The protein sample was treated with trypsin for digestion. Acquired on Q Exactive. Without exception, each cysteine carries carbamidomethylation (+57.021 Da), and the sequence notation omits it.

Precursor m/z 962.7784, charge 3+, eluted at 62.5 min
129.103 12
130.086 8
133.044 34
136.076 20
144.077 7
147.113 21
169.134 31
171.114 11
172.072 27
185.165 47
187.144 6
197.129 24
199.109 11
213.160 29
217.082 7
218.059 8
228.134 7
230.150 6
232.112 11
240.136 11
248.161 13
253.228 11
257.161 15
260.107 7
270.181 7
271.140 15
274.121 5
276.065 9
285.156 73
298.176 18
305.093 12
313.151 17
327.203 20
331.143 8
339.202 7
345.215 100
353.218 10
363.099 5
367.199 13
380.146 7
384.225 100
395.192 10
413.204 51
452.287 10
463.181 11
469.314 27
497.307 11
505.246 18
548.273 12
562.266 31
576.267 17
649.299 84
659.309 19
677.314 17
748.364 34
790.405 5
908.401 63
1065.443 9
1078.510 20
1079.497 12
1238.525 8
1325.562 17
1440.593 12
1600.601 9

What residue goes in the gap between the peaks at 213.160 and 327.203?
Measured gap 114.043 versus residue mass 114.043: a match to asparagine (N).

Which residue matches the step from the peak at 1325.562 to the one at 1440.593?
The match is aspartate (D): gap 115.031, residue mass 115.027.

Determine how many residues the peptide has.
Length: 26 residues.

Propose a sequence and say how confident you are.
VINGIPVTDYTLCDSCGLCVSGCPTK
How sure: 0.99

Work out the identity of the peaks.
129.103 y1-H2O, 130.086 y1-NH3, 133.044 immonium C(cam), 136.076 immonium Y, 144.077 int NG-CO, 147.113 y1, 169.134 int PV-CO, 171.114 int GI, 172.072 int NG, 185.165 a2, 197.129 int PV, 199.109 int PT, 213.160 b2, 217.082 int TD, 218.059 int CG, 228.134 int IN, 230.150 y2-H2O, 232.112 int CV-CO, 248.161 y2, 260.107 int CV, 274.121 int LC, 276.065 int CD, 285.156 int ING, 298.176 int PVT, 305.093 int SCG, 327.203 b3, 331.143 int CGL, 345.215 y3, 363.099 int CDS, 367.199 b4-NH3, 380.146 int TDY, 384.225 b4, 413.204 int PVTD, 469.314 a5, 497.307 b5, 505.246 y4, 562.266 y5, 576.267 int PVTDY, 649.299 y6, 677.314 int PVTDYT, 748.364 y7, 908.401 y8, 1078.510 y10, 1238.525 y11, 1325.562 y12, 1440.593 y13

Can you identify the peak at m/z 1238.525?
m/z 1238.525: y11, the last 11 residues (CGLCVSGCPTK), charge 1+.

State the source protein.
Ion-translocating oxidoreductase complex subunit B (rnfB, A0AAE6IX08, Treponema phagedenis), residues 234 to 259.

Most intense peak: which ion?
m/z 384.225 is b4: the first 4 residues (VING), charge 1+.